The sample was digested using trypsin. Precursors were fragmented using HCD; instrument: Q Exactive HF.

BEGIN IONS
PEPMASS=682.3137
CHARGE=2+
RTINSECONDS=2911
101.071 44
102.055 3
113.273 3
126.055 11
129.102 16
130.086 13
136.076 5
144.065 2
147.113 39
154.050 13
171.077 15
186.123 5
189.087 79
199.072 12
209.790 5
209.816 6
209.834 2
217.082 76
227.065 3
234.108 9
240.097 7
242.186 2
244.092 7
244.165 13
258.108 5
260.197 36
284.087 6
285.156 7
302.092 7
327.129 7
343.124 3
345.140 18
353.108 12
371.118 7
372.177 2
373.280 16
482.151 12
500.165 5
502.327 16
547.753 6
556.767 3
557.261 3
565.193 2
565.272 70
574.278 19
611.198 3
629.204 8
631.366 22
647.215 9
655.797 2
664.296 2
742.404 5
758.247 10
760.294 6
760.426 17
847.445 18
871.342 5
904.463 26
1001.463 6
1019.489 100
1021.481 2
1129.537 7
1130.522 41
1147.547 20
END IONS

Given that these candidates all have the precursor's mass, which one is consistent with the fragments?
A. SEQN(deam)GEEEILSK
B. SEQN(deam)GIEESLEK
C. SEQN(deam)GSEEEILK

Answer: C (SEQN(deam)GSEEEILK).

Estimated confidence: 0.99
Ions assigned: y1+ (147.11), y2+ (260.20), y3+ (373.28), y4+ (502.33), y5+ (631.37), y7+ (847.45), y8+ (904.46), y9+ (1019.49), y10+ (1147.55), y10++ (574.28), b2+ (217.08), b3+ (345.14), y1-H2O+ (129.10), y1-NH3+ (130.09), y2-H2O+ (242.19), y6-H2O+ (742.40), y10-H2O+ (1129.54), y10-NH3+ (1130.52), y10-H2O++ (565.27), b2-H2O+ (199.07), b3-H2O+ (327.13), b5-NH3+ (500.17), a2+ (189.09), internal-EQ-H2O (240.10), internal-QN(deam) (244.09), internal-EQ (258.11), internal-EEI (372.18), immonium Q (101.07), immonium E (102.06)